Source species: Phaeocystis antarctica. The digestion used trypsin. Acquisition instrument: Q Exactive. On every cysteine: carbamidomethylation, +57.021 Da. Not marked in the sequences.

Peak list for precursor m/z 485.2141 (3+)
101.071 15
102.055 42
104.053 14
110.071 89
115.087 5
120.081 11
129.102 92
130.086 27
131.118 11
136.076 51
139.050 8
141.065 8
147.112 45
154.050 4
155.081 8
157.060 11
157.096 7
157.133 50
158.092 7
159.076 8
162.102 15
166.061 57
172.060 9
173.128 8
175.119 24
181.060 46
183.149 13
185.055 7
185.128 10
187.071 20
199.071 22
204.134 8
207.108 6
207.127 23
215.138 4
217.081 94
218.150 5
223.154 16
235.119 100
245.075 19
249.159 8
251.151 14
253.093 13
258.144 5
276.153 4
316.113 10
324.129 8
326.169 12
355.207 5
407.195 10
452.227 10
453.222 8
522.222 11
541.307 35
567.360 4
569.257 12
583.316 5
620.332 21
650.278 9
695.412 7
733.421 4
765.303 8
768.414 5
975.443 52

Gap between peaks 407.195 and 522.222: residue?
The spacing comes out at 115.027. That corresponds to aspartate (D), residue mass 115.027.

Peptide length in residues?
It contains 12 residues.

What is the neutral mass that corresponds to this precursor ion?
The calculation (m/z − 1.00728) × 3 returns 1452.620 Da.

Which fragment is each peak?
147.112 = y1 +K | 276.153 = y2 +E | 407.195 = y3 +M | 522.222 = y4 +D | 650.278 = y5 +Q | 765.303 = y6 +D | 975.443 = y8 +PL | 245.075 = b2 +DE | 129.102 = y1-H2O | 130.086 = y1-NH3 | 258.144 = y2-H2O | 217.081 = a2 | 326.169 = internal PLD | 569.257 = internal PLDQD | 101.071 = immonium Q | 102.055 = immonium E | 104.053 = immonium M | 110.071 = immonium H

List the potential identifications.
DEPHPLDQDMEK [near certain]